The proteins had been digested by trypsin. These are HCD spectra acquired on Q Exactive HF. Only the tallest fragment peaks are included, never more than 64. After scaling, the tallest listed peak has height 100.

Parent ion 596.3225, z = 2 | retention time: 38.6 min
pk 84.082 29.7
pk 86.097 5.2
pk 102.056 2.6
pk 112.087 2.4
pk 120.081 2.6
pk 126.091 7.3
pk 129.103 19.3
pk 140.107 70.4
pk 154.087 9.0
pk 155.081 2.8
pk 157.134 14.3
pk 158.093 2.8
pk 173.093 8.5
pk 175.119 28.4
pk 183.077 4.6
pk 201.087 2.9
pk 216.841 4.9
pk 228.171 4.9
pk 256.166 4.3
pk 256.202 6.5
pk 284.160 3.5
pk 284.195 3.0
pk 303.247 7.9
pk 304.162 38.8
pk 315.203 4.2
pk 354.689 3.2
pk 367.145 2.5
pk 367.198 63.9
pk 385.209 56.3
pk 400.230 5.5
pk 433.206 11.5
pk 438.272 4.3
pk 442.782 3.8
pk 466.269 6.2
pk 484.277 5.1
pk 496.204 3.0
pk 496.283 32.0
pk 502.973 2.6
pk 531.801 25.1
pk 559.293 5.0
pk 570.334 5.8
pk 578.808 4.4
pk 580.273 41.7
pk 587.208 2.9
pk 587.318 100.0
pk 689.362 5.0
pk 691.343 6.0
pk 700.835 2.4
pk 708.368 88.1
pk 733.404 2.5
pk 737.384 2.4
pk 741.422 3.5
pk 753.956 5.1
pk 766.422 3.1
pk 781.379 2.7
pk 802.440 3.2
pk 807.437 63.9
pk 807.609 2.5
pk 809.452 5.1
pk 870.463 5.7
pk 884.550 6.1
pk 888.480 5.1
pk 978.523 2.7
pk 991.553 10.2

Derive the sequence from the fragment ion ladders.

With m/z 596.3225 and charge 2+, the precursor has a neutral mass of 1190.630 Da.

y ions: C-terminus first, starting mass water plus a proton (19.018):
y1 175.119: +156.101 = R
y2 304.162: +129.043 = E
y3 433.206: +129.044 = E
y4 580.273: +147.067 = F
y5 708.368: +128.095 = K
y6 807.437: +99.069 = V
y? 991.553: +184.116 = a mass that would fit A + L/I
Last y ion to whole peptide (MH+): 200.08 = a mass that would fit A + E

b ions, from the N-terminus, starting at a proton (1.007):
b2 201.087: +200.080 = a mass that would fit A + E, or C + P
b? 385.209: +184.122 = a mass that would fit A + L/I
b? 484.277: +99.068 = V
b? 888.480: +404.203 = residues left unassigned
Interval from the last b ion to the full peptide (MH+ less H2O): 285.15 = a mass that would fit E + R, or V + W

Partial sequence: <gap 200.080><gap 184.122>VKFEER.

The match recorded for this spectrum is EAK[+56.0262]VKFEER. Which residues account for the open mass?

200.080: EA, 200.080 by calculation
184.122: K[+56.0262], 184.121 by calculation
Total: 1190.630 Da calculated, 1190.630 Da from the precursor.

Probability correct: 90%
Labelled peaks: 84.082 (imm(K-17)), 102.056 (a1), 112.087 (imm(R-17)), 120.081 (imm(F)), 158.093 (y1-17), 173.093 (a2), 175.119 (y1), 183.077 (b2-18), 201.087 (b2), 228.171 (int(VK)), 256.166 (int(AK[+56.0262])), 256.202 (int(K[+56.0262]V-28)), 284.195 (int(K[+56.0262]V)), 304.162 (y2), 354.689 (y5^2+), 367.198 (b3-18), 385.209 (b3), 433.206 (y3), 466.269 (b4-18), 484.277 (b4), 496.283 (y7^2+), 531.801 (y8^2+), 580.273 (y4), 587.318 (precursor-18^2+), 691.343 (y5-17), 708.368 (y5), 807.437 (y6), 888.480 (b7), 991.553 (y7)